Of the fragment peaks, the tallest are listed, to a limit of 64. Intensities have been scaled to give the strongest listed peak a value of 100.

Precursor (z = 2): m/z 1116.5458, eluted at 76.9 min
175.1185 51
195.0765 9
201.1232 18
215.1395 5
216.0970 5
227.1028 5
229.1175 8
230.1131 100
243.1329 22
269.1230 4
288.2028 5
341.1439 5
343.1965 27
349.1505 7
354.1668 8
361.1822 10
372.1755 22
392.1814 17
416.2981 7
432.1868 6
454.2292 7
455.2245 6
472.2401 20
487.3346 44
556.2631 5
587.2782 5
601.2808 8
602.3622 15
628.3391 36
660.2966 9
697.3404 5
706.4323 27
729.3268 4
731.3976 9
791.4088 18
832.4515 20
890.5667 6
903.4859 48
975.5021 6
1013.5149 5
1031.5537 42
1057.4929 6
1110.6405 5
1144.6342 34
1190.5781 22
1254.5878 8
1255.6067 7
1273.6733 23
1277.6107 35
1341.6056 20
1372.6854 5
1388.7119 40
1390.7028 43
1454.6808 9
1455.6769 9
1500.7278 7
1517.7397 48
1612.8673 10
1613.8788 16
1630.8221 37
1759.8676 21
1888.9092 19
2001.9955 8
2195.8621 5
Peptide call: TQLEELEDELQATEDAKLR selected as M+1
ID confidence: 90%
Formula: C93H155N25O38; Explained intensity: 65%; Backbone bonds with an ion: 17 of 18; Measured neutral mass: 2231.077 Da (M+1 peak)
Peaks accounted for: {"y1": 175.12, "internal LE-CO": 215.14, "b2": 230.11, "internal LE": 243.13, "y2": 288.20, "b3": 343.20, "internal LEE-H2O": 354.17, "internal LEE": 372.18, "y3": 416.30, "b4-H2O": 454.23, "b4": 472.24, "y4": 487.33, "b5": 601.28, "y5": 602.36, "y11-H2O++": 628.34, "b6-NH3": 697.34, "y6": 731.40, "y7": 832.45, "y8": 903.49, "y9": 1031.55, "y10": 1144.63, "y11": 1273.67, "y12": 1388.71, "y13": 1517.74, "y14": 1630.82, "y15": 1759.87, "y16": 1888.91, "y17": 2002.00}

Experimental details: Material from Homo sapiens was analysed. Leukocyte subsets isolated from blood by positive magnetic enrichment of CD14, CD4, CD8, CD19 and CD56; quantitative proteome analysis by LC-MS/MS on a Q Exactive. Cleaved with trypsin. Fragmentation was carried out by HCD.